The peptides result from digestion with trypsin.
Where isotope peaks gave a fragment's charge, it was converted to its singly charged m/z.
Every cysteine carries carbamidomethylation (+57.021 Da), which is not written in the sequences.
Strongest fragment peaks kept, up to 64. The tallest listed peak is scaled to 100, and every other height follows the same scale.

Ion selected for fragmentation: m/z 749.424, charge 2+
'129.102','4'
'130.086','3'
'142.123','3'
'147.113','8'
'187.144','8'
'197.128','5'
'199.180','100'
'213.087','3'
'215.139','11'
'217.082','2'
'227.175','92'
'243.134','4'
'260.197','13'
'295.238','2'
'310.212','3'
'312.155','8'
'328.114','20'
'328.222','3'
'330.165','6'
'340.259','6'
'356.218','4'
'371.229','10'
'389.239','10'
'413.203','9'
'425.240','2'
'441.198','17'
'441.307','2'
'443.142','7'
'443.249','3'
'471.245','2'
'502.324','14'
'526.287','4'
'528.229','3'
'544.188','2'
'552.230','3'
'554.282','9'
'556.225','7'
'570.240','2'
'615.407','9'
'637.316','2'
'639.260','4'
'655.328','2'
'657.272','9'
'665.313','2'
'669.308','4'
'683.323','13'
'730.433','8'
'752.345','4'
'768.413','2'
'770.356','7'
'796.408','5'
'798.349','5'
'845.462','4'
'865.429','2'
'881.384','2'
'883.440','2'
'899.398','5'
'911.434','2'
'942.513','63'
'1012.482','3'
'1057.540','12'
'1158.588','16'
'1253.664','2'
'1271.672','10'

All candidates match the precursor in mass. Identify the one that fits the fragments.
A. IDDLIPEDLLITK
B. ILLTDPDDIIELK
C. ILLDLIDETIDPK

B.

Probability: 99%
Assigned peaks: 129.102 is y1-H2O; 130.086 is y1-NH3; 147.113 is y1; 187.144 is internal LT-CO; 197.128 is internal LT-H2O; 199.180 is a2; 213.087 is internal DP; 215.139 is internal LT; 217.082 is internal TD; 227.175 is b2; 243.134 is internal IE; 260.197 is y2; 310.212 is internal LLT-H2O; 312.155 is internal LTD-H2O; 328.114 is internal DPD; 328.222 is internal LLT; 330.165 is internal LTD; 340.259 is b3; 356.218 is internal IIE; 371.229 is y3-H2O; 389.239 is y3; 441.198 is internal PDDI; 441.307 is b4; 443.142 is internal DPDD; 443.249 is internal LLTD; 471.245 is internal DIIE; 502.324 is y4; 554.282 is internal PDDII; 615.407 is y5; 683.323 is internal PDDIIE; 730.433 is y6; 768.413 is b7; 845.462 is y7; 865.429 is b8-H2O; 883.440 is b8; 942.513 is y8; 1057.540 is y9; 1158.588 is y10; 1253.664 is y11-H2O; 1271.672 is y11